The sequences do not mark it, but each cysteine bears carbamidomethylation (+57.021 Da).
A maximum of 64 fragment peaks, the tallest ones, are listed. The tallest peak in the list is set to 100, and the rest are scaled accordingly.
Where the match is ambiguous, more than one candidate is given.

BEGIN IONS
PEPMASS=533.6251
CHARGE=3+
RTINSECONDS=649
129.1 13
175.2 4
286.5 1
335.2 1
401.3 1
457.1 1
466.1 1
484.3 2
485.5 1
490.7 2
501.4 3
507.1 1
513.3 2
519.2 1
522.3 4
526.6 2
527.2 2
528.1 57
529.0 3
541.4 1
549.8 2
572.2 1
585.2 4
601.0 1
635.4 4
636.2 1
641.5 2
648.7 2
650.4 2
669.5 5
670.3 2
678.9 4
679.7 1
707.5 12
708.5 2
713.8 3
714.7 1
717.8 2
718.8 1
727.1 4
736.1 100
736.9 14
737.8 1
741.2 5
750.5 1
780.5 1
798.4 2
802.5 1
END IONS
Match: KGGSTLTREPAPTQR (0.99)
Molecular formula: C66H115N23O23
Explained intensity: 50%
Cleavages seen: 8 of 14
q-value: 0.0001
Order taken from the database: L6-E9, P10-A11, P12-Q14
Explained peaks: y1 (175.2), y4 (501.4), b11^2+ (549.8), y10^2+ (585.2), y11^2+ (635.4), y6 (669.5), y6 M+1 (670.3), y12^2+ (678.9), y13^2+ (707.5), y14-18^2+ (727.1), y14^2+ (736.1)

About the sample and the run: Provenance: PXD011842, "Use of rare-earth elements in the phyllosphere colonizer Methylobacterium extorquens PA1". The sample was obtained from Methylorubrum extorquens PA1. Sample details: strain: PA1; material: bacterial cells; setting: in planta (Arabidopsis thaliana phyllosphere). Enzyme used for proteolysis: trypsin. The measurements used Orbitrap Fusion as the mass spectrometer and HCD for fragmentation. Low-resolution MS/MS; allow 0.5 m/z on fragment masses.